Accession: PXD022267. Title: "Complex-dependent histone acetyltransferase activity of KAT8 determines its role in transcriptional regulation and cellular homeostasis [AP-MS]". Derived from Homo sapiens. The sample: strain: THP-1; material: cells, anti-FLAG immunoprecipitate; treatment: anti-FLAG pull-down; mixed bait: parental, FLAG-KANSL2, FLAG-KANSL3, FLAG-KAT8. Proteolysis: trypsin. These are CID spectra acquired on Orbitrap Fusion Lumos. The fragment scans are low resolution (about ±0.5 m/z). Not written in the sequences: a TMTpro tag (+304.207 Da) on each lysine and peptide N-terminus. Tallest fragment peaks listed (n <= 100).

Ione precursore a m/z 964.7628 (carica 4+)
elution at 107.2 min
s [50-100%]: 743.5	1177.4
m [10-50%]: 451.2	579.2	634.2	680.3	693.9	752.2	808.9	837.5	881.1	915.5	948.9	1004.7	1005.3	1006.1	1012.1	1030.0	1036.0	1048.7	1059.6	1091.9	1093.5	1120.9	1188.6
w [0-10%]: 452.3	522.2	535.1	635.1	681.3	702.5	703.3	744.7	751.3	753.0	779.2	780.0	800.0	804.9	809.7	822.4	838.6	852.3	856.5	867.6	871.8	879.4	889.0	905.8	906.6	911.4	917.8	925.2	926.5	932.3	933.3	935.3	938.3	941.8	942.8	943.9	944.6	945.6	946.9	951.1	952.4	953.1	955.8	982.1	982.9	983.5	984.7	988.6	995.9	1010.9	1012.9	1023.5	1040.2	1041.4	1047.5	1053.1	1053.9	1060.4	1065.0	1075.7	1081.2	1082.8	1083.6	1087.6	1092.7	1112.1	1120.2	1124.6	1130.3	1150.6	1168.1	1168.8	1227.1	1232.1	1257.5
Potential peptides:
#1 MVVPTQSAQGTVIGSSPQM(+15.99)SGMAALAAAAAATQK	low
#2 MVVPTQSAQGTVIGSSPQMSGM(+15.99)AALAAAAAATQK	low
The site of the modification is ambiguous.
Protein match: Host cell factor 1 (HCFC1, P51610)
Location: 525-558
Species: Homo sapiens
Neutral mass: 3855.022 Da
Fragment ions for the leading candidate: {"451.2": "y1+", "579.2": "y2+", "680.3": "y3+", "751.3": "y4+", "822.4": "y5+", "1005.3": "y18++", "1048.7": "y19++", "1091.9": "y20++", "1120.9": "y21++", "1177.4": "y22++", "535.1": "b2+", "634.2": "b3+", "1047.5": "b7+", "837.5": "b14++", "452.3": "y1+ 13C", "635.1": "b3+ 13C"}